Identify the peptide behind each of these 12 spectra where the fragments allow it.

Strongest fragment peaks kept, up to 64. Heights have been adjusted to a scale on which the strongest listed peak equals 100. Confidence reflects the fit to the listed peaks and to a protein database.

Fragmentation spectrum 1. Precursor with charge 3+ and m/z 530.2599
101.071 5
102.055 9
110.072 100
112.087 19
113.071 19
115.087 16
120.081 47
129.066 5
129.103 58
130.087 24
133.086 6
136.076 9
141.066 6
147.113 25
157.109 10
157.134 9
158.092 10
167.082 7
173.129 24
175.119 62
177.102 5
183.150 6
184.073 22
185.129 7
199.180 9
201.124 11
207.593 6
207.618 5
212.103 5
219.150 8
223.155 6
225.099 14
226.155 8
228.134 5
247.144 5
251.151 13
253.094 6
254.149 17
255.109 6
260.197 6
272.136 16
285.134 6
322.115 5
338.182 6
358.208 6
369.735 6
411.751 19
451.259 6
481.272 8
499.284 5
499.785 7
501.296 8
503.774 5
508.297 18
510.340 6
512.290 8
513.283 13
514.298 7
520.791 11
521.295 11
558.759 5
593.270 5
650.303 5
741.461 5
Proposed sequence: SIFHS(ph)DPISPPRR (prob. 85%); something unlisted (prob. 15%)
Peak annotations: imm H 110.072, imm R-NH3 112.087, imm F 120.081, y1-H2O 157.109, y1-NH3 158.092, a2 173.129, y1 175.119, b2 201.124, y7²⁺ 411.751, y9-H3PO4²⁺ 503.774, y4-NH3 508.297

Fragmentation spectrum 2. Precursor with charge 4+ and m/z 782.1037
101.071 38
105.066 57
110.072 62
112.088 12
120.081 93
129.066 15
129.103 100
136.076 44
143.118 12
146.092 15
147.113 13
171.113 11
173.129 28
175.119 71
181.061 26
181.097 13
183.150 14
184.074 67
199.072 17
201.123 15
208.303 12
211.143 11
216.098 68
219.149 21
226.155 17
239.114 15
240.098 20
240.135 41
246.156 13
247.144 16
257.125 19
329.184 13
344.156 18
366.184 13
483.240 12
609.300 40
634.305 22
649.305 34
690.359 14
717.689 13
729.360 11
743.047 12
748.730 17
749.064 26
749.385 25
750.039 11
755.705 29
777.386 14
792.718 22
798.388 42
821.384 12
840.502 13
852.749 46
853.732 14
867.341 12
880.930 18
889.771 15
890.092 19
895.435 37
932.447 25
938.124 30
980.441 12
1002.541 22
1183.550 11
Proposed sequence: SQQQYQNSFRPPS(ph)ASRPGAHPDSAFER (prob. 40%); SQQQYQNSFRPPSAS(ph)RPGAHPDSAFER (prob. 30%); SQQQY(ph)QNSFRPPSASRPGAHPDSAFER (prob. 15%); something unlisted (prob. 15%)
Same sequence; the site is what is uncertain.
Peak annotations (top candidate): imm Q 101.071, imm H 110.072, imm R-NH3 112.088, imm F 120.081, imm Y 136.076, y1 175.119, b2-NH3 199.072, b2 216.098, b3 344.156, y5 609.300, y7 821.384, y17-H3PO4²⁺ 880.930, y11 1183.550

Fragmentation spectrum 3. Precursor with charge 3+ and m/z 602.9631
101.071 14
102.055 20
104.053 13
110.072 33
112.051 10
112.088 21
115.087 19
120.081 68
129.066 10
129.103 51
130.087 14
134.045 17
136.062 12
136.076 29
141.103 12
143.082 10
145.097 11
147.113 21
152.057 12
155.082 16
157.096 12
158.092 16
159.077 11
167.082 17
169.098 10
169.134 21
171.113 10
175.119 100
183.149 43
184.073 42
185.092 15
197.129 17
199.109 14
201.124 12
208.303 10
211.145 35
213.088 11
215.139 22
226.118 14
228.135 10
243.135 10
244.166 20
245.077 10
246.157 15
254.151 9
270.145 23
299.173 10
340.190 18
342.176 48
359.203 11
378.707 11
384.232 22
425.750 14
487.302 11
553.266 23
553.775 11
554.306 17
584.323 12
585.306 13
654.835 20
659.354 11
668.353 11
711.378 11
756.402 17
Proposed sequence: SSLLTGANDT(ph)PIRPER (prob. 80%); SSLLT(ph)GANDTPIRPER (prob. 10%)
Same sequence; the site is what is uncertain.
Peak annotations (top candidate): imm E 102.055, imm R-NH3 112.088, y1-NH3 158.092, y1 175.119, b3-H2O 270.145, y6²⁺ 384.232, y7-H3PO4²⁺ 425.750, y12-H3PO4²⁺ 654.835, y13-H3PO4²⁺ 711.378

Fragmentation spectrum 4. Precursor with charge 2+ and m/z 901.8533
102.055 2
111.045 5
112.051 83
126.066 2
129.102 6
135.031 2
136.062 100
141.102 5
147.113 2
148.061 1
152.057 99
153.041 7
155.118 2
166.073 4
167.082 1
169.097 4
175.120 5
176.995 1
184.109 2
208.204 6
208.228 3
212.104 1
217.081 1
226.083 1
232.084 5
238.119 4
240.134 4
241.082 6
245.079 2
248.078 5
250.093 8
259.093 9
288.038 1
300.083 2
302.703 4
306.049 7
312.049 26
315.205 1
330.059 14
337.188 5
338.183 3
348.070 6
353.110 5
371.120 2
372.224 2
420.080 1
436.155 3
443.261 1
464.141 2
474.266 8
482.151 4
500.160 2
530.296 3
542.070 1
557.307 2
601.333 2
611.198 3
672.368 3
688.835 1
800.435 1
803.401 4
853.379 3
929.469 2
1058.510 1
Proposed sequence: KTAAASAAQEEES(ph)GDEE (prob. 90%)
Peak annotations: imm E 102.055, y1 148.061, y2-H2O 259.093, b4 372.224, b5 443.261, b6 530.296, b7 601.333, b8 672.368, b9 800.435, b10 929.469, b11 1058.510

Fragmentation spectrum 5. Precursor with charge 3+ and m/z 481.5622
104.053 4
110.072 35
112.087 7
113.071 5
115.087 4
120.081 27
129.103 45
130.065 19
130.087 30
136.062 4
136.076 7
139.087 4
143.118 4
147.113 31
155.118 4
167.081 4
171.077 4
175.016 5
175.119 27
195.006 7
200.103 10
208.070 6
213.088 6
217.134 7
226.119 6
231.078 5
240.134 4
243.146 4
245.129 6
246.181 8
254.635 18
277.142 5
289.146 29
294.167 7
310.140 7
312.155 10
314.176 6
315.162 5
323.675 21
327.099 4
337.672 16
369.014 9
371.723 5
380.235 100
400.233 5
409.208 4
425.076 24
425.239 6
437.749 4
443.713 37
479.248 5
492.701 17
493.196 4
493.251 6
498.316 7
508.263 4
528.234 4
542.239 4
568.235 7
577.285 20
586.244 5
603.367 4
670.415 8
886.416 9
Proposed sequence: GS(ph)TDKDPFLARR (prob. 45%); GST(ph)DKDPFLARR (prob. 45%)
Same sequence; the site is what is uncertain.
Peak annotations (top candidate): imm R-NH3 112.087, imm F 120.081, y1 175.119, y6-NH3²⁺ 371.723, y6²⁺ 380.235, y7²⁺ 437.749, y4-NH3 498.316, b6-H3PO4 586.244

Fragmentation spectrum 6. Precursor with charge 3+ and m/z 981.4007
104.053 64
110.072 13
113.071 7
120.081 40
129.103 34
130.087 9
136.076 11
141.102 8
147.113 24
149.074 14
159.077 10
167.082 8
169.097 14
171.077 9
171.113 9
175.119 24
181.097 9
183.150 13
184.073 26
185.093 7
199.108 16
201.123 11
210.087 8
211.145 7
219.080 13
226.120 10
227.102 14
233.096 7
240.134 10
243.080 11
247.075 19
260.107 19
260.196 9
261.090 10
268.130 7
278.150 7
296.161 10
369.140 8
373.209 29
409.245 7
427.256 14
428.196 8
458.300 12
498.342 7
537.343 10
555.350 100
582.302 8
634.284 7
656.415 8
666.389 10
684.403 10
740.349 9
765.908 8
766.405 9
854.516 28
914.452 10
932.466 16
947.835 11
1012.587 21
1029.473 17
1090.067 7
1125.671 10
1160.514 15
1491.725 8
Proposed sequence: ASS(ph)FADKLTSGMMDMEMDDDEPPTLK (prob. 40%); ASSFADKLTS(ph)GMMDMEMDDDEPPTLK (prob. 25%); ASSFADKLT(ph)SGMMDMEMDDDEPPTLK (prob. 20%); something unlisted (prob. 15%)
Same sequence; the site is what is uncertain.
Peak annotations (top candidate): imm M 104.053, imm F 120.081, y1-H2O 129.103, y1-NH3 130.087, y1 147.113, b2 159.077, y2 260.196, int. PPT-H2O 278.150, int. PPT 296.161, int. PPTL 409.245, y4 458.300, y5-H2O 537.343, y5 555.350, y6-H2O 666.389, y6 684.403, y8 914.452, y9 1029.473, y10 1160.514

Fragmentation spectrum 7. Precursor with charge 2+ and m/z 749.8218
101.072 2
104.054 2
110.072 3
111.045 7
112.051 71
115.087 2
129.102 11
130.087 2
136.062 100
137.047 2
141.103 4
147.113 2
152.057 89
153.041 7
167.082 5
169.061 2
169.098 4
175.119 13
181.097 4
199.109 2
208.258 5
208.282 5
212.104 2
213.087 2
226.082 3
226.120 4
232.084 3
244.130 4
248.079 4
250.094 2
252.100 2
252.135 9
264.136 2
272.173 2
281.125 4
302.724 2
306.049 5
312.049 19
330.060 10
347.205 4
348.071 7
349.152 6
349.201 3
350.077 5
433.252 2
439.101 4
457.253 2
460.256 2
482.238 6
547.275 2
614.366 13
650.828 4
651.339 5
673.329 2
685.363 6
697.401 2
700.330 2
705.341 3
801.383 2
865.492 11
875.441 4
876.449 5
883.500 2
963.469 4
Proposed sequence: EGT(ph)PAPAT(ph)PAVATR (prob. 90%)
Peak annotations: b2-H2O 169.061, y1 175.119, y3 347.205, y7-H3PO4²⁺ 349.201, b3-H2O 350.077, y9-H3PO4²⁺ 433.252, y9²⁺ 482.238, y6 614.366, y7-H3PO4 697.401, y9-H3PO4 865.492, y9 963.469

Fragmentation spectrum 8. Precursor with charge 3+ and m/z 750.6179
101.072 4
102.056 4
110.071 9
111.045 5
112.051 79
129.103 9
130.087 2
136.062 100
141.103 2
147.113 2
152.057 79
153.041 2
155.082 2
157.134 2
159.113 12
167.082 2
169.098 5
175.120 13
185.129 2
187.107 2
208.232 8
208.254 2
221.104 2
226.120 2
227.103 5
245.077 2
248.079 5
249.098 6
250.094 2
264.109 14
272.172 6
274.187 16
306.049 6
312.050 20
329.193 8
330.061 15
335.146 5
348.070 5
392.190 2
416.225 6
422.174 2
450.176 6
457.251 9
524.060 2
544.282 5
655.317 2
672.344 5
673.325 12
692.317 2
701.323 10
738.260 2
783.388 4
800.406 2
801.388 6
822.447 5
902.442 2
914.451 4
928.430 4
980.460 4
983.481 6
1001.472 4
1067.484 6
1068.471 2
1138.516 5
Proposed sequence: LAPETDS(ph)EDET(ph)TQTDQGPR (prob. 40%); LAPET(ph)DSEDET(ph)TQTDQGPR (prob. 20%); LAPET(ph)DS(ph)EDETTQTDQGPR (prob. 10%); LAPETDS(ph)EDETT(ph)QTDQGPR (prob. 5%); something unlisted (prob. 25%)
Same sequence; the site is what is uncertain.
Peak annotations (top candidate): imm Q 101.072, imm E 102.056, a2 157.134, y1 175.120, b2 185.129, y2 272.172, y3 329.193, y7-H2O²⁺ 392.190, y4 457.251, y6-H2O 655.317, y6 673.325, y7-H2O 783.388, y7 801.388, y8 902.442

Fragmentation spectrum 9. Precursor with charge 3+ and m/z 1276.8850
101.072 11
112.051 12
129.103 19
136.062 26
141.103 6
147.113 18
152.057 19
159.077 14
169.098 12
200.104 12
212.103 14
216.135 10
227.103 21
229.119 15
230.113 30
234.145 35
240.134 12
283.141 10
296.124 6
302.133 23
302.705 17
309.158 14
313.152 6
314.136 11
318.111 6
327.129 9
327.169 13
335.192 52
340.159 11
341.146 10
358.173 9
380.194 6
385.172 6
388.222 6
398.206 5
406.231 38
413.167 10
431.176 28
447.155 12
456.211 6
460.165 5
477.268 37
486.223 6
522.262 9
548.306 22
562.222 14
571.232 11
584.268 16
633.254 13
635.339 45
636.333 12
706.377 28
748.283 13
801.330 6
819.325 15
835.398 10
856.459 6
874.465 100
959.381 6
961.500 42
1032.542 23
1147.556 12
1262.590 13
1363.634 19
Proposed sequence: SDVEMADASAAQT(ph)PAPESAAQTQQTDDASPAASAAATSK (prob. 80%); SDVEMADAS(ph)AAQTPAPESAAQTQQTDDASPAASAAATSK (prob. 10%)
Same sequence; the site is what is uncertain.
Peak annotations (top candidate): imm Q 101.072, y1-H2O 129.103, int. PA-CO 141.103, y1 147.113, int. AS 159.077, int. PA 169.098, int. AQ 200.104, int. QT-H2O 212.103, y2-H2O 216.135, int. PE 227.103, int. VE 229.119, int. QT 230.113, y2 234.145, int. PAA 240.134, int. PES-H2O 296.124, b3 302.133, int. PES 314.136, int. MAD 318.111, int. ASPA 327.169, y3 335.192, int. QTQ 358.173, int. APES 385.172, y4-H2O 388.222, int. PAASA 398.206, y4 406.231, b4-H2O 413.167, b4 431.176, int. EMAD 447.155, int. PESAA 456.211, int. QTDD 460.165, y5 477.268, y6 548.306, b5 562.222, int. PESAAQ 584.268, b6 633.254, y7 635.339, y8 706.377, b7 748.283, b8 819.325, y10-H2O 856.459, y10 874.465, b10-H2O 959.381, y11 961.500, y12 1032.542, y13 1147.556, y14 1262.590, y15 1363.634

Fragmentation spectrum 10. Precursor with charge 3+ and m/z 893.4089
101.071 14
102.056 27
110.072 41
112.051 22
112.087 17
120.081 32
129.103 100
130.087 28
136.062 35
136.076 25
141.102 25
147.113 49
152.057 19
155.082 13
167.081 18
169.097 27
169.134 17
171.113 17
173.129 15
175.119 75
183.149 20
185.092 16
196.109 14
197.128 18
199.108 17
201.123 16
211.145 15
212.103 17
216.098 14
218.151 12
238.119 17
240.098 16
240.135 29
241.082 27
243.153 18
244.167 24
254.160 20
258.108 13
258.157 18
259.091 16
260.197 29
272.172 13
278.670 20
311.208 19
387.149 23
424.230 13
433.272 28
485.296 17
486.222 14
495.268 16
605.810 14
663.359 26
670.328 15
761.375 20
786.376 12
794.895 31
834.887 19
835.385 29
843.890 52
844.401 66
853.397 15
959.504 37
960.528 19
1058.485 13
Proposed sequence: (ac)-SEQVDLTTIPISPEGGNT(ph)NGDAAAAK (prob. 40%); (ac)-SEQVDLTTIPIS(ph)PEGGNTNGDAAAAK (prob. 15%); something unlisted (prob. 45%)
Same sequence; the site is what is uncertain.
Peak annotations (top candidate): imm Q 101.071, a1 102.056, y1-H2O 129.103, y1-NH3 130.087, y1 147.113, y2-NH3 201.123, y2 218.151, b2-H2O 241.082, b2 259.091, b3 387.149, b4 486.222

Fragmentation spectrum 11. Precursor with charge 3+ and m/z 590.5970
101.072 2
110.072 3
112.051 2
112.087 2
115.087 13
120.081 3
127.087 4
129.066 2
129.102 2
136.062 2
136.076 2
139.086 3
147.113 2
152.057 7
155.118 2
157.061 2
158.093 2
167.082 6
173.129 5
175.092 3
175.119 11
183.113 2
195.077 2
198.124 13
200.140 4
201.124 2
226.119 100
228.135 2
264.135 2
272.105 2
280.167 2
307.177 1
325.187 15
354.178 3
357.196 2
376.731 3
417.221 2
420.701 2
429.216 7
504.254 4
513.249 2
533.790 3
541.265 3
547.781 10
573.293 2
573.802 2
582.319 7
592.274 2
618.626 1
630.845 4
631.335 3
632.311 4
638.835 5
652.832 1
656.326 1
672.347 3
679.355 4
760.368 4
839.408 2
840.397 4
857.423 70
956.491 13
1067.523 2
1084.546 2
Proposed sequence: FPS(ph)PPSSAS(ph)PNRPLR (prob. 40%); FPS(ph)PPS(ph)SASPNRPLR (prob. 30%); FPS(ph)PPSS(ph)ASPNRPLR (prob. 15%)
Same sequence; the site is what is uncertain.
Peak annotations (top candidate): imm R-NH3 112.087, imm F 120.081, y1-NH3 158.093, y1 175.119, y6²⁺ 376.731, y10-H3PO4²⁺ 533.790, y11-H3PO4²⁺ 582.319, y12-H3PO4²⁺ 630.845

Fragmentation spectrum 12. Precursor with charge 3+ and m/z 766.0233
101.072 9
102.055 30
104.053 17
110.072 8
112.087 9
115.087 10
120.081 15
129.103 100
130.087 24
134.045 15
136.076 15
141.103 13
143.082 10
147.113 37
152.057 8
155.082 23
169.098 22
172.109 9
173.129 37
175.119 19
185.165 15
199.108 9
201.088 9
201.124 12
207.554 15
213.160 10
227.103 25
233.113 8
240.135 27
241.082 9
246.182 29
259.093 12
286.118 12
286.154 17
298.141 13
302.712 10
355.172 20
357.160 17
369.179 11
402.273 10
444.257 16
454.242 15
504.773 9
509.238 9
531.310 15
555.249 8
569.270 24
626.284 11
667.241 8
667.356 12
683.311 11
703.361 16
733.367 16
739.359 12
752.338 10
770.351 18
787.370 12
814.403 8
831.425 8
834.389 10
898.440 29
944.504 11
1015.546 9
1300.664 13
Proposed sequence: RES(ph)VDGGSKPGMALQGDEGVVK (prob. 99%)
Peak annotations: imm Q 101.072, imm E 102.055, imm M 104.053, imm R-NH3 112.087, y1-H2O 129.103, y1-NH3 130.087, y1 147.113, int. PG 155.082, y3²⁺ 173.129, y2 246.182, b2 286.154, b3-H3PO4 355.172, int. PGMA 357.160, y4 402.273, b4-H3PO4 454.242, y5 531.310, b5-H3PO4 569.270, b6-H3PO4 626.284, b5 667.241, b7-H3PO4 683.311, y7 703.361, p-H3PO4³⁺ 733.367, b8-H3PO4 770.351, y8-NH3 814.403, y8 831.425, b17-H3PO4²⁺ 834.389, b9-H3PO4 898.440, y9 944.504, y10 1015.546, y13 1300.664

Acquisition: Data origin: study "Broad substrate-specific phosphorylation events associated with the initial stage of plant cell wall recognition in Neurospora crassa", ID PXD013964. The sample derives from Neurospora crassa. The peptides result from digestion with trypsin. Source instrument: Q Exactive.